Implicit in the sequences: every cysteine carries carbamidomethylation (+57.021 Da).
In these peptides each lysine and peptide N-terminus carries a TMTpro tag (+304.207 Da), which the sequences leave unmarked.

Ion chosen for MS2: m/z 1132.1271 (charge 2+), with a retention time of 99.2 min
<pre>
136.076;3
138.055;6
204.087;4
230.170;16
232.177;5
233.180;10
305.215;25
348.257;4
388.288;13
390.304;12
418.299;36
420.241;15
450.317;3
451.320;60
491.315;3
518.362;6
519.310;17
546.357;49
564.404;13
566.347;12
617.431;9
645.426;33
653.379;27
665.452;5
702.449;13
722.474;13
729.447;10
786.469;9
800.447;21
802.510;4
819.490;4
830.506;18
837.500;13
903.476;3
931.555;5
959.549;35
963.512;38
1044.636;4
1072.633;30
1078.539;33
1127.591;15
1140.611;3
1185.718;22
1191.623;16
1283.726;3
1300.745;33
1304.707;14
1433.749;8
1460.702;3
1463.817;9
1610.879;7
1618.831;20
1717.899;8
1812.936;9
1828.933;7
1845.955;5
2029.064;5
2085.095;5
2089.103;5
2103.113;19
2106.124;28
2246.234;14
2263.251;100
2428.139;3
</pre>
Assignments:
y1 451.320
y2 566.347
y3 653.379
y4 800.447
y5 963.512
y6 1078.539
y7 1191.623
y8 1304.707
y9 1433.749
y11 1618.831
y12 1717.899
y13 1845.955
b1 418.299
b2 546.357
b3 645.426
b4 702.449
b5 830.506
b6 959.549
b7 1072.633
b8 1185.718
b9 1300.745
b10 1463.817
b11 1610.879
b13 1812.936
y13-NH3 1828.933
b9-NH3 1283.726
a1 390.304
a2 518.362
a3 617.431
a5 802.510
a6 931.555
a7 1044.636
parent 2263.251
immonium Y 136.076
intact tag 305.215
Proposed peptide: LQVGQELIDYFSDK
Match probability: 99%
Modifications: only the fixed ones
Calculated monoisotopic mass: 2262.2393 Da
Precursor error: +0.2 ppm
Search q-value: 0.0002
Protein: Cytoplasmic linker associated protein 1 (Clasp1, F1LNQ9)
Precursor neutral mass: 2262.240 Da
Stretches of unproven order: none

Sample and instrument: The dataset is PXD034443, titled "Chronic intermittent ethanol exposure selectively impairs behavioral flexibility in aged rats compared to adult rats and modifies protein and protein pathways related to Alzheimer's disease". Taxon: Rattus norvegicus. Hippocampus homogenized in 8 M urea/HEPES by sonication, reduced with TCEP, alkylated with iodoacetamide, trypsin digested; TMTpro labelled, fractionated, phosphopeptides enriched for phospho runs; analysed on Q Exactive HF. Conditions of this sample: material: hippocampus; time: aged (70 weeks old at start); tmt mix: ethanol gavage and water gavage rats; fraction: 7. The enzyme used for digestion was trypsin. Instrument | Q Exactive HF.